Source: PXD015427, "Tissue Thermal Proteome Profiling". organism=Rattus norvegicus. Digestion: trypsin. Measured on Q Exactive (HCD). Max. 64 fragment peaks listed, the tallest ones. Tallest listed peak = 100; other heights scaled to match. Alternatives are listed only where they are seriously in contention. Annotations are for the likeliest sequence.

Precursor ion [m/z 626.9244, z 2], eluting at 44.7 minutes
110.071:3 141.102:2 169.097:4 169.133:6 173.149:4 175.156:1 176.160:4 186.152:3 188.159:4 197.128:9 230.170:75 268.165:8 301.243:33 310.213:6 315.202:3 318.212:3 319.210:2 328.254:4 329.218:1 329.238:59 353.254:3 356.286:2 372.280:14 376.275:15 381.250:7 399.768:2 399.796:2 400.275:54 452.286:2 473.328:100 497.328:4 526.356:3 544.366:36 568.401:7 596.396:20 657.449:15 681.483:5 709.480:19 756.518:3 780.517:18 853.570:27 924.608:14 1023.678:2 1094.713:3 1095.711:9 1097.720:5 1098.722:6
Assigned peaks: 376.28: y1 +K(+229.16) | 473.33: y2 +P | 544.37: y3 +A | 657.45: y4 +I | 756.52: y5 +V | 853.57: y6 +P | 924.61: y7 +A | 329.24: b1 +(+229.16)-V | 400.28: b2 +A | 497.33: b3 +P | 596.40: b4 +V | 709.48: b5 +I | 780.52: b6 +A | 526.36: y3-H2O | 301.24: a1 | 372.28: a2 | 568.40: a4 | 681.48: a5 | 141.10: internal AP-CO | 169.10: internal AP | 169.13: internal PV-CO | 197.13: internal PV | 268.17: internal APV | 310.21: internal PVI | 381.25: internal APVI | 230.17: tag ion
Rank 1: (+229.16)-VAPVIAPK(+229.16), probability 99%
Modified residues: a TMT 6/10/11-plex tag on the N-terminus and a TMT 6/10/11-plex tag on K8; Molecular formula: C54[13C]8H107N11[15N]2O13; Precursor error: +1.8 ppm; Bonds covered: 7 of 7; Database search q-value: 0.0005; Protein match: Spen family transcriptional repressor (Spen, F1M816); Location: 2708-2715; Organism: Rattus norvegicus; Observed mass: 1251.834 Da; Residues whose order the peaks leave open: none